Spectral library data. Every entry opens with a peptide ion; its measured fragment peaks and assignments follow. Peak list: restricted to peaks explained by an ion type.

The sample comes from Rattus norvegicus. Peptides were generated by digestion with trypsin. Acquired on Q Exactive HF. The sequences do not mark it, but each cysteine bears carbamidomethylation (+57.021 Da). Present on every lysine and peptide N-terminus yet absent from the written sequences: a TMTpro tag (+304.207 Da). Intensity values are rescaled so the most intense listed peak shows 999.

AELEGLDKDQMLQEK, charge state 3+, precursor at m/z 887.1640
    1952.063 <429> (b12)
    1838.979 <579> (b11)
    1627.933 <592> (y8)
    1579.882 <999> (b9)
    1195.632 <232> (y7)
    1080.604 <508> (y6)
    1063.577 <192> (y6-NH3)
    1032.553 <660> (b7)
    952.545 <266> (y5)
    917.525 <187> (b6)
    821.506 <456> (y4)
    804.440 <217> (b5)
    747.421 <439> (b4)
    708.421 <507> (y3)
    618.378 <272> (b3)
    580.362 <427> (y2)
    505.294 <395> (b2)
    451.320 <634> (y1)
    376.251 <528> (b1)
    348.256 <194> (a1)
    305.214 <453> (intact tag)
Probability: 99%